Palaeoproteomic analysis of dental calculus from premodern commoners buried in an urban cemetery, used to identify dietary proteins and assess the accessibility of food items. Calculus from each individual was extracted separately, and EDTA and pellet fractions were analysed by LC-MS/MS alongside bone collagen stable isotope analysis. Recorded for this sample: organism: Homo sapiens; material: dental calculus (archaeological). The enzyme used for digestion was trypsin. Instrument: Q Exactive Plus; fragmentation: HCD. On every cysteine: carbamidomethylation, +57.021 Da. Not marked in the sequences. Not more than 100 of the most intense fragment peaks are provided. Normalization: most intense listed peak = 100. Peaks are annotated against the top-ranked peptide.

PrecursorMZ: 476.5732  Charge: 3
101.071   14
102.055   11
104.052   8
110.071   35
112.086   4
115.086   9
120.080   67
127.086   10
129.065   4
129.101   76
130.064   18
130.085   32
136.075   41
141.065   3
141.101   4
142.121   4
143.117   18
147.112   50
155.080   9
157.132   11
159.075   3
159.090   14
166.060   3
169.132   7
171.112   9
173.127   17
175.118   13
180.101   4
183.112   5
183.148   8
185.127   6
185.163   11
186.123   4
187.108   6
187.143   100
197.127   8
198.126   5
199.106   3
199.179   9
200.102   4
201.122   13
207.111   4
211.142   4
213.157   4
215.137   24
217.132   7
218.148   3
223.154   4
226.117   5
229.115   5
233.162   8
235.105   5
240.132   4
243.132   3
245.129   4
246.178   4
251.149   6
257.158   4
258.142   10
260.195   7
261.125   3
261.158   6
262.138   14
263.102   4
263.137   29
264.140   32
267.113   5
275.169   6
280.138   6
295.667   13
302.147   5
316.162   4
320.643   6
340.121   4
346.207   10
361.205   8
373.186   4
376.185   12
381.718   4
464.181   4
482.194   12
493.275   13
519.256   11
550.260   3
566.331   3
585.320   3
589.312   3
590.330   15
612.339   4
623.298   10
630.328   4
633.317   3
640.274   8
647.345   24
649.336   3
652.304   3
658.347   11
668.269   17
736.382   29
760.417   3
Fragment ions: 101.07 = Q immonium, 110.07 = H immonium, 115.09 = a2, 120.08 = F immonium, 129.10 = y1-H2O, 130.09 = y1-NH3, 147.11 = y1, 159.09 = W immonium, 257.16 = y2-H2O, 258.14 = y2-NH3, 275.17 = y2, 280.14 = b3, 295.67 = y5++, 302.15 = GPF internal, 316.16 = PFA internal, 340.12 = HSD internal, 346.21 = y3, 373.19 = GPFA internal, 464.18 = b5-H2O, 482.19 = b5, 493.28 = y4, 590.33 = y5, 630.33 = y6-NH3, 640.27 = a6, 647.35 = y6, 668.27 = b6
Peptide call: AAHSDWLGPFAQK
Confidence: 0.99
Elemental formula: C66H94N18O18
Precursor error: -1.1 ppm
Backbone bonds with an ion: 9 of 12
Observed mass: 1426.698 Da
Stretches of unproven order: A1-H3, S4-D5